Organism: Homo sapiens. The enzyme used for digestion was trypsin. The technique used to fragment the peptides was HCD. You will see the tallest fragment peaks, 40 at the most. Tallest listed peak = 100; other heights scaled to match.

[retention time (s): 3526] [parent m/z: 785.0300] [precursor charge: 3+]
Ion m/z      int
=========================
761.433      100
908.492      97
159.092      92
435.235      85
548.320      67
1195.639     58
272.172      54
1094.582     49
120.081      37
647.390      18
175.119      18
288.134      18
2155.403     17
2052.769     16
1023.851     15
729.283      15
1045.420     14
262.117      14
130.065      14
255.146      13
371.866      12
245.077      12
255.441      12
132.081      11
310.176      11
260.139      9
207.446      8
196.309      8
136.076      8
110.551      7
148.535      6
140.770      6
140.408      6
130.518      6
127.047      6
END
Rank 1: DEGGN(+0.98)QQDEAITWFNVIYPR
Match probability: 0.35
Also possible: DEGGNQQDEAITWFNVIYPR with an M+1 precursor (confidence 0.25); DEGGNQQ(+0.98)DEAITWFNVIYPR (confidence 0.20); DEGGNQ(+0.98)QDEAITWFNVIYPR (confidence 0.20)
From protein: Bifunctional arginine demethylase and lysyl-hydroxylase JMJD6 (JMJD6, Q6NYC1)
Measured neutral mass: 2352.068 Da
Peak assignments for the first candidate: 761.433 (y6), 908.492 (y7), 159.092 (Imm-W), 435.235 (y3), 548.320 (y4), 1195.639 (y9), 272.172 (y2), 1094.582 (y8), 120.081 (Imm-F), 647.390 (y5), 175.119 (y1), 288.134 (int. TW), 262.117 (int. FN), 255.146 (y2-NH3), 245.077 (b2), 260.139 (int. TW-CO), 136.076 (Imm-Y)